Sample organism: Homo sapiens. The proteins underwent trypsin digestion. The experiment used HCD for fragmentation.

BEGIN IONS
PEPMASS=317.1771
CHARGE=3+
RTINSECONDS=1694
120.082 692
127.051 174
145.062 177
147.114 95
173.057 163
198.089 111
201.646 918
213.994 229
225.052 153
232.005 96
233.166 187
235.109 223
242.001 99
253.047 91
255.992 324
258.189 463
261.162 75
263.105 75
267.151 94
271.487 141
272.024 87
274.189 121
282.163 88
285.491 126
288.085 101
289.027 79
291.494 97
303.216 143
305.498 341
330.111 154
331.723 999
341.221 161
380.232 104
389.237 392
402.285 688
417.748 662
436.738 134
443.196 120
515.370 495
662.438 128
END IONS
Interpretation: DGDFLVRK [99%]
Calculated monoisotopic mass: 948.5029 Da
Precursor mass error: +6.9 ppm
Protein match: SHC-transforming protein 3 (SHC3, Q92529)
Position in protein: 516-523
Precursor neutral mass: 948.509 Da
Annotated peaks: {"147.114": "y1", "303.216": "y2", "402.285": "y3", "201.646": "y3(2+)", "515.370": "y4", "258.189": "y4(2+)", "662.438": "y5", "331.723": "y5(2+)", "389.237": "y6(2+)", "417.748": "y7(2+)", "173.057": "b2", "288.085": "b3", "380.232": "y6-H2O(2+)", "145.062": "a2", "233.166": "internal FL-CO", "235.109": "internal DF-CO", "261.162": "internal FL", "263.105": "internal DF", "120.082": "imm F"}